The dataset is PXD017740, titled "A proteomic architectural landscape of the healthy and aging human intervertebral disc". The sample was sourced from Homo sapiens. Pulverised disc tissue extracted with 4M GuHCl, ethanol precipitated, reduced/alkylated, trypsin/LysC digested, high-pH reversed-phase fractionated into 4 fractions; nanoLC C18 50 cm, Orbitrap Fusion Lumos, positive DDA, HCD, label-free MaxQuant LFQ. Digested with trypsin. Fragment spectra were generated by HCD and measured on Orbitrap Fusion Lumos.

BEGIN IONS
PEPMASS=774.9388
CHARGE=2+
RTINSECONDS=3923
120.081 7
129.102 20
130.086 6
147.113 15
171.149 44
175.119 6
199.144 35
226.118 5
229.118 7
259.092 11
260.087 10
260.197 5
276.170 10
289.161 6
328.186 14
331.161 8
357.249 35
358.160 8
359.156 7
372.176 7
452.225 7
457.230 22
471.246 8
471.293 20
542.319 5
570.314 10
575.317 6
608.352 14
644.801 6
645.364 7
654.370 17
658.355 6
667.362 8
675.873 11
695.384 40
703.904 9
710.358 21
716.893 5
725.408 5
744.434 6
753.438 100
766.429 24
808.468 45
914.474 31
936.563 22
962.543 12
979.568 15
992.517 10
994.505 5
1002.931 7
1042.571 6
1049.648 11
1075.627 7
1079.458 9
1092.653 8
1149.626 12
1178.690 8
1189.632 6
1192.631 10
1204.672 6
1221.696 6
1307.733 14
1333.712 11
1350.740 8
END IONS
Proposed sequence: VVEELK[+43.0058]LSHNPLK
ID confidence: 0.90
Also possible: none in contention
PTMs: carbamylation on K6; Chemical formula: C69H117N19O21; Precursor mass error: -2.6 ppm; Share of listed intensity explained: 58%; Backbone bonds with an ion: 12 of 12; From protein: Chondroadherin (CHAD, O15335); Location: 220-232; Organism: Homo sapiens
Identified fragments: 129.10 is y1-H2O, 130.09 is y1-NH3, 147.11 is y1, 171.15 is a2, 199.14 is b2, 229.12 is internal VE, 259.09 is internal EE, 260.20 is y2, 328.19 is b3, 357.25 is y3, 358.16 is internal VEE, 372.18 is internal EEL, 452.23 is internal LSHN, 457.23 is b4, 471.25 is internal VEEL, 471.29 is y4, 542.32 is a5, 570.31 is b5, 608.35 is y5, 667.36 is y11-NH3++, 675.87 is y11++, 695.38 is y6, 716.89 is y12-NH3++, 725.41 is y12++, 766.43 is parent-NH3++, 808.47 is y7, 962.54 is y8-NH3, 979.57 is y8, 1075.63 is y9-NH3, 1092.65 is y9, 1192.63 is b10, 1204.67 is y10-NH3, 1221.70 is y10, 1333.71 is y11-NH3, 1350.74 is y11